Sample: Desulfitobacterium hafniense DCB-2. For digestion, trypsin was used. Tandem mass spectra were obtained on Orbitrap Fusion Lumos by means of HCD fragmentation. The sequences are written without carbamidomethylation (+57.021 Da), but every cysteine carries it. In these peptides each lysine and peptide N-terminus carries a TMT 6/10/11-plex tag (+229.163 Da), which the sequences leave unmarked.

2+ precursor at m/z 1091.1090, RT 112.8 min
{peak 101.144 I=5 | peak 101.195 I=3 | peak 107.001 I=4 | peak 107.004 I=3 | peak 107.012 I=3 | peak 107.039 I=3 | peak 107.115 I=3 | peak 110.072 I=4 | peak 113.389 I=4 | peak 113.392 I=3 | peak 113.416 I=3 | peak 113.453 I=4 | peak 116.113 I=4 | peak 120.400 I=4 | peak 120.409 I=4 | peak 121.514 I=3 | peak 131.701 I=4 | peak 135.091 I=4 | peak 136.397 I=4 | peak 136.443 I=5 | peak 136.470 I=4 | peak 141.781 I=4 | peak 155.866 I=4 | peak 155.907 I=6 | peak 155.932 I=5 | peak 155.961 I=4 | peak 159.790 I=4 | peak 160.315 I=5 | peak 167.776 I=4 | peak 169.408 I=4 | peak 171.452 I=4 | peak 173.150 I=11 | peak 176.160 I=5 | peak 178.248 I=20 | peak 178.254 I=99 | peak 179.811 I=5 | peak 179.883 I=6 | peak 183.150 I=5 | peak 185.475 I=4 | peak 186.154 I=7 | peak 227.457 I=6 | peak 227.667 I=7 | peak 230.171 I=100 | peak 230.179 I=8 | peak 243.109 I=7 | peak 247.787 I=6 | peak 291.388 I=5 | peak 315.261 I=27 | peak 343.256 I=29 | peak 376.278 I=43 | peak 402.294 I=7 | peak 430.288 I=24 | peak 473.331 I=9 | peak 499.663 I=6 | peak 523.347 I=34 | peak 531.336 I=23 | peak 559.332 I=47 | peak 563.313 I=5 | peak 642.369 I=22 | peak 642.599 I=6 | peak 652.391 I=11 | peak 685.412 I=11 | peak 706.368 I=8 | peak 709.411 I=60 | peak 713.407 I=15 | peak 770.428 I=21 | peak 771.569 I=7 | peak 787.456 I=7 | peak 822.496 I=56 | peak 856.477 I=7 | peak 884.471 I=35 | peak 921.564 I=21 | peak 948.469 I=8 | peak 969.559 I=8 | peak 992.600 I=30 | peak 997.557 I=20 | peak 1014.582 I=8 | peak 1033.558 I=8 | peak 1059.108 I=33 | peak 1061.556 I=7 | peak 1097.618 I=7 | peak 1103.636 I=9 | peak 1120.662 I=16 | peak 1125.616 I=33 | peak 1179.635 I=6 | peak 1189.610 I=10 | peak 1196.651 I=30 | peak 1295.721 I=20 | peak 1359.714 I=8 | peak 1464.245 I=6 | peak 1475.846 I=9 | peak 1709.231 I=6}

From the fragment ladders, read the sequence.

With a charge of 2+, the precursor at m/z 1091.1090 amounts to 2180.203 Da as a neutral molecule.

y series, read from the C-terminus, starting from water plus a proton (19.018):
y1 376.278: +357.260 = K(+229.16)
y2 523.347: +147.069 = F
y3 652.391: +129.044 = E
y4 709.411: +57.020 = G
y5 822.496: +113.085 = L/I
y6 921.564: +99.068 = V
y7 992.600: +71.036 = A
y8 1120.662: +128.062 = Q
y? 1475.846: +355.184 = a gap of unknown composition
Last y ion to whole peptide (MH+): 705.36 = a gap of unknown composition

Reading from the N-terminal end, the b series starts at a proton (1.007):
b1 343.256: +342.249 = L/I with the terminal +229.16
b2 430.288: +87.032 = S
b3 559.332: +129.044 = E
b4 706.368: +147.036 = M(+15.99)
b? 948.469: +242.101 = possibly N + Q
b? 1061.556: +113.087 = L/I
b? 1189.610: +128.054 = Q
b? 1359.714: +170.104 = possibly A + V, or G + L/I

Putting the steps together: LSEM[Oxidation][242.101 Da]LQAVLGEFK. This is not a full sequence. Each L may be isoleucine.

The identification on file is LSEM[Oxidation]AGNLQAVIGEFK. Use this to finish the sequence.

242.101 = AGN (calculated 242.102)
Calculated mass 2180.192 Da; observed 2180.203 Da.

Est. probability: 0.99
Peak identities:
- whole tag, 230.17
- int AGN, 243.11
- a1, 315.26
- b1, 343.26
- y1, 376.28
- a2, 402.29
- b2, 430.29
- y2, 523.35
- a3, 531.34
- b3, 559.33
- b4-CH4SO, 642.37
- y3, 652.39
- b4, 706.37
- y4, 709.41
- b5-CH4SO, 713.41
- b6-CH4SO, 770.43
- y5, 822.50
- b7-CH4SO, 884.47
- y6, 921.56
- b7, 948.47
- y7, 992.60
- b8-CH4SO, 997.56
- a8, 1033.56
- prec-CH4SO(2+), 1059.11
- b8, 1061.56
- y8-NH3, 1103.64
- y8, 1120.66
- b9-CH4SO, 1125.62
- b9, 1189.61
- b10-CH4SO, 1196.65
- b11-CH4SO, 1295.72
- b11, 1359.71
- y12, 1475.85